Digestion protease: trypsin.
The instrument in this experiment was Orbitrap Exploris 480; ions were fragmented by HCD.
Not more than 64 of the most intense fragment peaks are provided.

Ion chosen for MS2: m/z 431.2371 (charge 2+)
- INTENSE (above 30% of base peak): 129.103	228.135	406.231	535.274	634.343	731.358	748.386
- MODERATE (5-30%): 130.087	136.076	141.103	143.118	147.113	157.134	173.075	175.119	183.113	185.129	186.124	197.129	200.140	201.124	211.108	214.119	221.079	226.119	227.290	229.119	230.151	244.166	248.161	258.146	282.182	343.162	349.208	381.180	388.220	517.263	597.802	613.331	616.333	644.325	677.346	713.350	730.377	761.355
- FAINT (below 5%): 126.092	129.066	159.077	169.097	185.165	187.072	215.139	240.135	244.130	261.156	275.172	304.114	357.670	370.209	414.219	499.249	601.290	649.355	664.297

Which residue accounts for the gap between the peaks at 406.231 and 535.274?
Measured gap 129.043 versus residue mass 129.043: a match to glutamate (E).

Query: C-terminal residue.
Lysine, symbol K.

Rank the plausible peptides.
INVEGTTK
Confidence: almost certain, 99%
Close rivals: nothing close

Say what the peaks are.
y1: 147.113
y2: 248.161
y3: 349.208
y4: 406.231
y5: 535.274
y6: 634.343
y7: 748.386
b2: 228.135
y1-H2O: 129.103
y1-NH3: 130.087
y2-H2O: 230.151
y4-H2O: 388.220
y5-H2O: 517.263
y6-H2O: 616.333
y7-H2O: 730.377
y7-NH3: 731.358
b2-NH3: 211.108
a2: 200.140
int(GT): 159.077
int(NV-CO): 186.124
int(EG): 187.072
int(VE-CO): 201.124
int(NV): 214.119
int(VE): 229.119
int(NVE): 343.162

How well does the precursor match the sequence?
That is an error of -0.8 ppm, since the calculated m/z is 431.2374.

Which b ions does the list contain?
b2.

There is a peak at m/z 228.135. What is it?
The peak at m/z 228.135 is b2: the first 2 residues (IN), charge 1+.

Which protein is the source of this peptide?
Very-long-chain 3-oxoacyl-CoA reductase 1 (KCR1, Q8L9C4), residues 162 to 169 (other genes whose proteins hold it: 1).